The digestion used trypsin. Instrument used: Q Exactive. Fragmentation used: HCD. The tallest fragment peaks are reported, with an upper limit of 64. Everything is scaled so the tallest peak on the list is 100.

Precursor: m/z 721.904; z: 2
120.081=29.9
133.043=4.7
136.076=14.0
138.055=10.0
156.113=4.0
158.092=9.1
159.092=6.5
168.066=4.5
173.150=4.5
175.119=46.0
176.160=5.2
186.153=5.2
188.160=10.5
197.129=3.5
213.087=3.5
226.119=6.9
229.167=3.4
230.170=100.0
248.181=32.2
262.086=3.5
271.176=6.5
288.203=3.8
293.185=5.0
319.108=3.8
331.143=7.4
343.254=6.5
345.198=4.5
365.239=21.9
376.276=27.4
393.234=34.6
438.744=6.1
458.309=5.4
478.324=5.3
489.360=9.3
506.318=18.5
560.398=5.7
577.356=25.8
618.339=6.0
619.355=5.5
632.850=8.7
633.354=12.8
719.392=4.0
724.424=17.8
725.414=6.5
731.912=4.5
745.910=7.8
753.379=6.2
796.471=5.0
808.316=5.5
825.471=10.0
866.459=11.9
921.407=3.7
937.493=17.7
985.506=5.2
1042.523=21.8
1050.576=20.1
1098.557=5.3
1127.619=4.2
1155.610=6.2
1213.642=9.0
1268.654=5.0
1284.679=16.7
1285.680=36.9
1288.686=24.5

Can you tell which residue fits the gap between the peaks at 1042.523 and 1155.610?
They sit 113.087 apart, and that matches leucine or isoleucine (L/I) (residue mass 113.084).

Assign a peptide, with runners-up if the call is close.
- [TMT6plex]-YLAFTC[Carbamidomethyl]GLIR, probability 99%

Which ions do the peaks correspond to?
- whole tag, 230.170
- y1+, 175.119
- b1+, 393.234
- imm(F), 120.081
- b3+, 577.356
- a1+, 365.239
- b7+, 1042.523
- y9+, 1050.576
- b2+, 506.318
- b4+, 724.424
- y8+, 937.493
- imm(Y), 136.076
- y7+, 866.459
- b5+, 825.471
- y1-NH3+, 158.092
- C[Carbamidomethyl]GL internal, 331.143
- y2-NH3+, 271.176
- b8+, 1155.610
- y5+, 618.339
- y4+, 458.309
- a2+, 478.324
- b6+, 985.506
- imm(C(cam)), 133.043
- a8+, 1127.619
- y6+, 719.392
- TC[Carbamidomethyl]G internal, 319.108
- y2+, 288.203
- TC[Carbamidomethyl] internal, 262.086

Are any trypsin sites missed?
No.

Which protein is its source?
Trafficking protein particle complex subunit 6B (TRAPPC6B, Q86SZ2), residues 118 to 127.

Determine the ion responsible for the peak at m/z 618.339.
The identity of the m/z 618.339 peak is y5+: the last 5 residues (CGLIR), charge 1+.